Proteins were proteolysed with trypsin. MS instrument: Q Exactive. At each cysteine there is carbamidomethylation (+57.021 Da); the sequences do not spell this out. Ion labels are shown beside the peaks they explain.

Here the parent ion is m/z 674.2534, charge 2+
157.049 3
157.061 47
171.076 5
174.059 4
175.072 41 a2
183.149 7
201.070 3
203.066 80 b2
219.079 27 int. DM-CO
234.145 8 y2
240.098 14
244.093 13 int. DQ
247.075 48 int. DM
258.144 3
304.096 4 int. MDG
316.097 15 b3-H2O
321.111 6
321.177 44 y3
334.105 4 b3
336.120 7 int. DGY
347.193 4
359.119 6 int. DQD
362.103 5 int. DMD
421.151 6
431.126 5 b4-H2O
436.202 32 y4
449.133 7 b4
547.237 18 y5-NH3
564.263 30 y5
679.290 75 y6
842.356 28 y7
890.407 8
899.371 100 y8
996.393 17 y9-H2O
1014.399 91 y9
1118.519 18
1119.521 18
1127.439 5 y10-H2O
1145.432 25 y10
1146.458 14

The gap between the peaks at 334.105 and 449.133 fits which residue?
The distance between the peaks is 115.028, which fits the residue mass of aspartate (D), 115.027.

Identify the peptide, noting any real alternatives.
1. SDMDGYDQDSSK | 0.99

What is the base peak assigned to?
The peak at m/z 899.371 is the ion y8, which here means the last 8 residues (GYDQDSSK), charge 1+.

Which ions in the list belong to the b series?
b2, b3 and b4.

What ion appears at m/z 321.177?
m/z 321.177 represents y3, namely the last 3 residues (SSK), charge 1+.